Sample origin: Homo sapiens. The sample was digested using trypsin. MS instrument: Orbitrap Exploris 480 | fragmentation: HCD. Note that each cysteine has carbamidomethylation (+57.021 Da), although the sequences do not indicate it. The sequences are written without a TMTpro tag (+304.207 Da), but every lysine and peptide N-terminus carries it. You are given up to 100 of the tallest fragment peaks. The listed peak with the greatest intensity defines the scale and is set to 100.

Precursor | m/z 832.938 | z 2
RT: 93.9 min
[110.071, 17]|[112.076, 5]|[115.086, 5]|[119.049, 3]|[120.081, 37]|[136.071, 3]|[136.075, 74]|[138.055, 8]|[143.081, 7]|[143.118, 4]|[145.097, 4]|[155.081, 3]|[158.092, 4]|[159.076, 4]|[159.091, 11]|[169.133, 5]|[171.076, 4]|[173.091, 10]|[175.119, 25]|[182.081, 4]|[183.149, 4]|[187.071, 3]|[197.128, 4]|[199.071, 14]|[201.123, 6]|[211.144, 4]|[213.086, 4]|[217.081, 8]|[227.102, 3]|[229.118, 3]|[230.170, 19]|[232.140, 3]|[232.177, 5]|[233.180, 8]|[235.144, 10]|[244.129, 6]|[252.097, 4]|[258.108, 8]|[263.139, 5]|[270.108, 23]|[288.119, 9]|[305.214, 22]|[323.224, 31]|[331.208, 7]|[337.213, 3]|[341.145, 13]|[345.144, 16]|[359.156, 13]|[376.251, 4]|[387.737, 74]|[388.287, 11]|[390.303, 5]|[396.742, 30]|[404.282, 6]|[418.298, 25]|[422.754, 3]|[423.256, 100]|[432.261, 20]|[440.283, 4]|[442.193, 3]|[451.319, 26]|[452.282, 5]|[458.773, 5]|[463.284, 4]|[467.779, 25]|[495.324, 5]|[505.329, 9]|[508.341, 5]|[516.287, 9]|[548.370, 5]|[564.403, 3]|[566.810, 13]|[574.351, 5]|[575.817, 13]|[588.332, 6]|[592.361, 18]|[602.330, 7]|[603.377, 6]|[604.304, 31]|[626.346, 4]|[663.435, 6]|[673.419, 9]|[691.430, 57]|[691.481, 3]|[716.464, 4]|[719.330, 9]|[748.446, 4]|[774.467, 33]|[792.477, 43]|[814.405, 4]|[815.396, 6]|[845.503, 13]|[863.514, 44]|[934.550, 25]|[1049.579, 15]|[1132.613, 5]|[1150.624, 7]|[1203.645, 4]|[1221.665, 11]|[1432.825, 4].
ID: LSSVTAADTAVYY
Estimated confidence: almost certain, 99%
Next best: none in contention
Molecular formula: C69[13C]7H118N14[15N]2O25; Theoretical neutral mass: 1663.8630 Da; Intensity explained: 39%; Backbone bonds with an ion: 12 of 12; Peptide ends: one end was not made by the enzyme; Order not fixed by the main ion series: none
Peaks accounted for:
  182.081 y1
  345.144 y2
  418.298 b1
  505.329 b2
  592.361 b3
  691.430 b4
  792.477 b5
  863.514 b6
  934.550 b7
  1049.579 b8
  1150.624 b9
  1221.665 b10
  574.351 b3-H2O
  673.419 b4-H2O
  774.467 b5-H2O
  845.503 b6-H2O
  1132.613 b9-H2O
  1203.645 b10-H2O
  390.303 a1
  663.435 a4
  244.129 int(TAA)
  258.108 int(AAD)
  270.108 int(ADT-H2O)
  288.119 int(ADT)
  359.156 int(TAAD)
  136.075 Imm-Y
  305.214 tag ion